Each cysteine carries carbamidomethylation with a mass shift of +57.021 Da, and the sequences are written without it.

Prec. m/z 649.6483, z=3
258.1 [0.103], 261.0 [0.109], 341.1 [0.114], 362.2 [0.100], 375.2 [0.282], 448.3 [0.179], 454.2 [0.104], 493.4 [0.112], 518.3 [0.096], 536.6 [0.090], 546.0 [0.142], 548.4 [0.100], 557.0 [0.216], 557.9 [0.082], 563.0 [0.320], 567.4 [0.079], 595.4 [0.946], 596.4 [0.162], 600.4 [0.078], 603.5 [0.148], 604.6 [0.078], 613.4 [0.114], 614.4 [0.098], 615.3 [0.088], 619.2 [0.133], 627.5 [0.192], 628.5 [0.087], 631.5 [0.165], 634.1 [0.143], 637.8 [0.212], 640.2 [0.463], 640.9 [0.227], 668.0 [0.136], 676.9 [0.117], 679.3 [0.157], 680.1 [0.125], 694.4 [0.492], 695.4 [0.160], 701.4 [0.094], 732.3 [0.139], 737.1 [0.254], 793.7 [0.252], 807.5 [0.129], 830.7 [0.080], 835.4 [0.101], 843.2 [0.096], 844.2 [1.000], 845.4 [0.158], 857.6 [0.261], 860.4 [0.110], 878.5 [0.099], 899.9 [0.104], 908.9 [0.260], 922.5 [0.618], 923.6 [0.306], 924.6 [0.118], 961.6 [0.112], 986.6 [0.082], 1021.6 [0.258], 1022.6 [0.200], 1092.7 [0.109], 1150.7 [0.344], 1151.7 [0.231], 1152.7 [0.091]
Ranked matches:
1. METLDKDKEYVFICR (99%)
Modifications: only the fixed ones; Calculated mass: 1945.9278 Da; Precursor mass error: -2.4 ppm; Share of listed intensity explained: 45%; Bond coverage: 10 of 14; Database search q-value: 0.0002; Neutral mass: 1945.923 Da; Order not fixed by the main ion series: K6-K8, I13-R15
Labelled peaks:
* 448.3 = y3 +ICR
* 595.4 = y4 +F
* 694.4 = y5 +V
* 857.6 = y6 +Y
* 986.6 = y7 +E
* 679.3 = y10²⁺ +KDK
* 737.1 = y11²⁺ +D
* 793.7 = y12²⁺ +L
* 844.2 = y13²⁺ +T
* 563.0 = y13³⁺
* 908.9 = y14²⁺ +E
* 261.0 = b2 +ME
* 362.2 = b3 +T
* 961.6 = b8
* 546.0 = b9²⁺ +E
* 627.5 = b10²⁺ +Y
* 676.9 = b11²⁺ +V
* 701.4 = b6-NH3
* 668.0 = b11-H2O²⁺
* 596.4 = y4+i
* 695.4 = y5+i

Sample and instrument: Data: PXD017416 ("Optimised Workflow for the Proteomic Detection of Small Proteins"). The specimen is from Bacillus subtilis subsp. subtilis str. 168. Conditions of this sample: strain: 168 trp+; material: cells; extract: trypsin digest; method: LTQ Orbitrap Elite, CID. Proteins were cut into peptides with trypsin. Fragmentation was done with CID. Fragment tolerance: 0.5 m/z.